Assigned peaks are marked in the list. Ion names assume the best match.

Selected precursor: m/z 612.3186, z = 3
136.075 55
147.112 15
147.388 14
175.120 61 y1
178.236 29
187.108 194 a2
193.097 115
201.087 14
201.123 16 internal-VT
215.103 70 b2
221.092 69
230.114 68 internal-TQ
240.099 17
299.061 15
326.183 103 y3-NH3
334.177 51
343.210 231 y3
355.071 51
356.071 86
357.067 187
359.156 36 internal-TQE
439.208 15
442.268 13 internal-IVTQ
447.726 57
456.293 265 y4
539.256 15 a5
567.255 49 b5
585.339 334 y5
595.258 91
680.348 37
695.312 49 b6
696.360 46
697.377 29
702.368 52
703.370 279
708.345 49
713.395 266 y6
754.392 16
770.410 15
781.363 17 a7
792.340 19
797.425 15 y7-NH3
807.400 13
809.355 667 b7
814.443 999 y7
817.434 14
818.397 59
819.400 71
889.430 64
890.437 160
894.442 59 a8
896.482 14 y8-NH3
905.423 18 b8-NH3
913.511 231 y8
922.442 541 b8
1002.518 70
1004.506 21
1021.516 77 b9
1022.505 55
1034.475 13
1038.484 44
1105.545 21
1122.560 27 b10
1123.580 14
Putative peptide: DVTNHQNIVTQELPAR, 99%
Modifications: none
Formula: C77H127N25O27
Precursor mass error: +0.4 ppm
Matched intensity: 69%
Cleavages seen: 11 of 15
Source protein: Sphingomyelin phosphodiesterase 4 isoform X1 (LOC113506064, A0A7E5WV62)
Position in protein: 706-721
Protein's organism: Trichoplusia ni

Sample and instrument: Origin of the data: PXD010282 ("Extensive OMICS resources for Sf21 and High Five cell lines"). Species in the dataset: Spodoptera frugiperda and Trichoplusia ni. The sample: strain: High Five; material: cells; extract: tryptic peptides, high pH reversed-phase prefractionated; method: MaxQuant Andromeda peak list, HCD FTMS. The proteins had been digested by trypsin. The peak lists were processed by MaxQuant, which moves fragments of known charge to their 1+ m/z.